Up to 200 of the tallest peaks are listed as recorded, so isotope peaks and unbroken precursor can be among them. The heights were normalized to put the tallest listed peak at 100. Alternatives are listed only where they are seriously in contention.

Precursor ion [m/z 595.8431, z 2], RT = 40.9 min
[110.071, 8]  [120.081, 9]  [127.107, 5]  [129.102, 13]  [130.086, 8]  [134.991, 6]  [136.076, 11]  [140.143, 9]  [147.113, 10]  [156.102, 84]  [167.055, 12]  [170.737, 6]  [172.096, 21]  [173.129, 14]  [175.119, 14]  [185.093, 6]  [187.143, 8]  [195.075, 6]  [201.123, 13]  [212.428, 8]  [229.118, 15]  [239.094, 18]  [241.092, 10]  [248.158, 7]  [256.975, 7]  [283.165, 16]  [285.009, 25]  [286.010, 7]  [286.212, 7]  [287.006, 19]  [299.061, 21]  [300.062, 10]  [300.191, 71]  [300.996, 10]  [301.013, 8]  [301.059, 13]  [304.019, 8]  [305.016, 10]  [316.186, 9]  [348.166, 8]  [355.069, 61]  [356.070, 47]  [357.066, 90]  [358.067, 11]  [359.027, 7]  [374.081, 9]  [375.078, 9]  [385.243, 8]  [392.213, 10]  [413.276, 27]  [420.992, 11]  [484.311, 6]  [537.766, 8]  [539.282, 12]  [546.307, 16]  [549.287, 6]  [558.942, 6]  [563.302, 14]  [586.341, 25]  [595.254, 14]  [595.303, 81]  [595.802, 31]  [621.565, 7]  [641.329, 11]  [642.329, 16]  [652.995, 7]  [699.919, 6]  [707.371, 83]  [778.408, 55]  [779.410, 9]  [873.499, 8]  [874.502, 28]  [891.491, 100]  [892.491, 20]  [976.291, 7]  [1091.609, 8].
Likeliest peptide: VK[Lactyl]LAPAFTSGK
Confidence: 90%
Also possible: -
Modified residues: lactylation on K2
Intensity explained: 33%
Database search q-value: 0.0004
Source protein: Cytochrome P450 6k1 (LOC113215010, A0A6J1T9V0)
Precursor neutral mass: 1189.672 Da
Residues the ladder does not order: P5-A6, T8-G10
Explained peaks: F immonium at 120.081, y1-H2O at 129.102, y1-NH3 at 130.086, y1 at 147.113, b2-NH3 at 283.165, b2 at 300.191, internal K[Lactyl]LA at 385.243, y4 at 392.213, b3 at 413.276, b4 at 484.311, y5 at 539.282, y10(2+) at 546.307, y7 at 707.371, y8 at 778.408, y8+i at 779.410, y9 at 891.491, y9+i at 892.491, y10 at 1091.609

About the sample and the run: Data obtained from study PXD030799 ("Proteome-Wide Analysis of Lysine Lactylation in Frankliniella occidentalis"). The biological source of the sample is Frankliniella sp. BIOUG14947-G11. Conditions of this sample: material: whole insect; extract: anti-lactyllysine immunoaffinity enrichment. The proteins were cleaved with trypsin. Data were collected with HCD fragmentation on Q Exactive HF.